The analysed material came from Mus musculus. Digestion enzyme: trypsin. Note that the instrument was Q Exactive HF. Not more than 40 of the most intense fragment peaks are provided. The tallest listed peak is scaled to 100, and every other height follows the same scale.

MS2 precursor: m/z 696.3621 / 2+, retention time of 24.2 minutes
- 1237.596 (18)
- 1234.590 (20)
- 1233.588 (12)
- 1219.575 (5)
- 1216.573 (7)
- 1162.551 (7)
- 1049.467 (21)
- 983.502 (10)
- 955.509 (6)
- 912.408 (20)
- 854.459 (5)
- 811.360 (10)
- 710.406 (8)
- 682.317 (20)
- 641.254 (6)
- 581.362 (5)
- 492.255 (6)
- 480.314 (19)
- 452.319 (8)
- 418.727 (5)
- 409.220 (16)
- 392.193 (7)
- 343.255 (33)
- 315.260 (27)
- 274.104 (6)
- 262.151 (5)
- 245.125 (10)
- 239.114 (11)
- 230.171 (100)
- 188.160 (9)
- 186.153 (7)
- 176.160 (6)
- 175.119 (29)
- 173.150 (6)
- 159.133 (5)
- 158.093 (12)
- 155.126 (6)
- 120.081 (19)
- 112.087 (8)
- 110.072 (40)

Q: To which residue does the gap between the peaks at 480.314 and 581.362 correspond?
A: They sit 101.048 apart, and that matches threonine (T) (residue mass 101.048).

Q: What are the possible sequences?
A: [+229.1629]-LHTESGEFSR [confident, 99%]

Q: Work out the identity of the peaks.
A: immonium H at 110.072; immonium R-NH3 at 112.087; immonium F at 120.081; y1-NH3 at 158.093; y1 at 175.119; tag ion at 230.171; int HT at 239.114; y2-NH3 at 245.125; y2 at 262.151; int ESG at 274.104; a1 at 315.260; b1 at 343.255; y3-NH3 at 392.193; y3 at 409.220; b6-H2O++ at 418.727; a2 at 452.319; b2 at 480.314; b7++ at 492.255; b3 at 581.362; y6 at 682.317; b4 at 710.406; y7 at 811.360; b6 at 854.459; y8 at 912.408; a7 at 955.509; b7 at 983.502; y9 at 1049.467

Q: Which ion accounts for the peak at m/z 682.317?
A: m/z 682.317 represents y6, namely the last 6 residues (SGEFSR), charge 1+.

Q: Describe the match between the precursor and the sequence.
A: The theoretical value, m/z 696.3595, yields a relative error of +3.8 ppm.

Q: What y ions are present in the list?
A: y1, y2, y3, y6, y7, y8 and y9.

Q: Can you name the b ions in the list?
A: b1, b2, b3, b4, b6 and b7.